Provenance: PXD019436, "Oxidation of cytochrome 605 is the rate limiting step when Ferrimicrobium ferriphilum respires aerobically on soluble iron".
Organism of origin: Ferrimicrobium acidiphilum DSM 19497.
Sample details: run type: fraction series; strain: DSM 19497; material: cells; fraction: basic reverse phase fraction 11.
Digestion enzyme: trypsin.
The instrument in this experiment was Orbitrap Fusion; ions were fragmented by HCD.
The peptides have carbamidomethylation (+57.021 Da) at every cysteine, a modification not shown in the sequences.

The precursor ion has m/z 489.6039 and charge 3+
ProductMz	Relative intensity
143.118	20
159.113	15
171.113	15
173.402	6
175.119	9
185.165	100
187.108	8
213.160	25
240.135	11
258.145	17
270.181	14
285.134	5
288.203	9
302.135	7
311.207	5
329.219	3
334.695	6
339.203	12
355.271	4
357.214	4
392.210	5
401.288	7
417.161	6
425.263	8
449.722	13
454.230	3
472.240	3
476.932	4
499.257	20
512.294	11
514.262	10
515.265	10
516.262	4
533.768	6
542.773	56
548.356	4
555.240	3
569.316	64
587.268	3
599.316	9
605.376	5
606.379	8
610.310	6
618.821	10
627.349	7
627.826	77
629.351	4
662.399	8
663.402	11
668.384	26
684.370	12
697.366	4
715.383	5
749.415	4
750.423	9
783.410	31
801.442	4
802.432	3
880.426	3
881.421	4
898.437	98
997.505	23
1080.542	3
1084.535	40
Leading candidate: VIGLSVDDVGSHLR
ID confidence: 99%
Mods: none | Monoisotopic mass: 1465.7889 Da | Precursor error: +0.7 ppm | Matched intensity: 82% | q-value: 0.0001 | From protein: Alkyl hydroperoxide reductase subunit C (FEAC_13370, A0A0D8FU90) | Location: 65-78 | Taxon: Ferrimicrobium acidiphilum | Neutral mass: 1465.790 Da
Fragment ions: 143.118 is IG-CO internal, 159.113 is SV-CO internal, 171.113 is IG internal, 175.119 is y1, 185.165 is a2, 187.108 is SV internal, 213.160 is b2, 240.135 is GLS-H2O internal, 258.145 is GLS internal, 270.181 is b3, 288.203 is y2, 302.135 is SVD internal, 334.695 is y6²⁺, 357.214 is GLSV internal, 392.210 is y7²⁺, 417.161 is SVDD internal, 425.263 is y3, 449.722 is y8²⁺, 499.257 is y9²⁺, 512.294 is y4, 533.768 is y10-H2O²⁺, 542.773 is y10²⁺, 569.316 is y5, 599.316 is y11²⁺, 618.821 is y12-H2O²⁺, 627.826 is y12²⁺, 668.384 is y6, 684.370 is y13²⁺, 783.410 is y7, 880.426 is y8-H2O, 898.437 is y8, 997.505 is y9, 1084.535 is y10
Likely also present: IREDLSSGGFILR (3+, m/z 488.27): 401.288 is y3, 514.262 is b4, 548.356 is y4, 605.376 is y5, 627.349 is b5, 662.399 is y6